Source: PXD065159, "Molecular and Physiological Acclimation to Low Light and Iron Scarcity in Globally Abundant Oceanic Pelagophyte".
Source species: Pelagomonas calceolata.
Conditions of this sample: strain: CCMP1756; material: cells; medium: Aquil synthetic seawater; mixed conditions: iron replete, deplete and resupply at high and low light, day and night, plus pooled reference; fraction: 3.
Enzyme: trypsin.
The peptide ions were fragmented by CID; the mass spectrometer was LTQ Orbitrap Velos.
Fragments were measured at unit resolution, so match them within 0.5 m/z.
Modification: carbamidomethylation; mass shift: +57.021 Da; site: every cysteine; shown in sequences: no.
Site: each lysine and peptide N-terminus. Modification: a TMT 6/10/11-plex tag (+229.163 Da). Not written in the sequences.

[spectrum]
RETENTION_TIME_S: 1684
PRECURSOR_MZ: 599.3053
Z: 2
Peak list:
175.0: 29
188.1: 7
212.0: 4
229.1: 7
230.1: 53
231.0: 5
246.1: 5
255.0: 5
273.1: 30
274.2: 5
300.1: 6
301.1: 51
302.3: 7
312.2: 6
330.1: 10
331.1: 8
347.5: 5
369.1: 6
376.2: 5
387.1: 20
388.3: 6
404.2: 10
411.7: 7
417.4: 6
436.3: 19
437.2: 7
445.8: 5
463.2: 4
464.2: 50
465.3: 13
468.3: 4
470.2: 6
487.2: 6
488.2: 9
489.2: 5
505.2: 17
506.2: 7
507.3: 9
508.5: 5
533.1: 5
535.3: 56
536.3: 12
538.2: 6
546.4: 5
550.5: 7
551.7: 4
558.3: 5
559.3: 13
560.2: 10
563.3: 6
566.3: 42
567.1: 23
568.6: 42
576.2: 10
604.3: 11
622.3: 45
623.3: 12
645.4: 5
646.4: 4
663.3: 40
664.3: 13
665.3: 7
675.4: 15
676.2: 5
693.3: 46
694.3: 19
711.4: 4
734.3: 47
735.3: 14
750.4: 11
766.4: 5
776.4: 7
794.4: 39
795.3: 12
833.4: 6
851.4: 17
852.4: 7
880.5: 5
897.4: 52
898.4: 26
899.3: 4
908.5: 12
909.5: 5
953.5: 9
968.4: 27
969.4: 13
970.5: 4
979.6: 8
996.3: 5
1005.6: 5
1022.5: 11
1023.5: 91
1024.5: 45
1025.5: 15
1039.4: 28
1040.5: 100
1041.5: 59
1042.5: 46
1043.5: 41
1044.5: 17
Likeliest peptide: AYASATGGDR [very high]
Elemental formula: C47[13C]4H81N14[15N]O18; Precursor error: -2.3 ppm; Bonds covered: 9 of 9; Stretches of unproven order: none
Labelled peaks:
- y1, 175.0
- y2-NH3 or a1, 273.1
- b1, 301.1
- y3-NH3, 330.1
- y4-NH3, 387.1
- y4-NH3 M+1, 388.3
- y4, 404.2
- a2, 436.3
- b2, 464.2
- b2 M+1, 465.3
- y5-H2O, 487.2
- y5-NH3, 488.2
- y5, 505.2
- y5 M+1, 506.2
- a3, 507.3
- b3, 535.3
- b3 M+1, 536.3
- y6-H2O, 558.3
- y6, 576.2
- b4-H2O, 604.3
- b4, 622.3
- b4 M+1, 623.3
- y7-H2O, 645.4
- y7, 663.3
- y7 M+1, 664.3
- b5-H2O, 675.4
- b5-H2O M+1, 676.2
- b5, 693.3
- b5 M+1, 694.3
- y8, 734.3
- y8 M+1, 735.3
- b6-H2O, 776.4
- b6, 794.4
- b6 M+1, 795.3
- b7-H2O, 833.4
- b7, 851.4
- b7 M+1, 852.4
- y9, 897.4
- y9 M+1, 898.4
- b8, 908.5
- b8 M+1, 909.5
- b9, 1023.5
- b9 M+1, 1024.5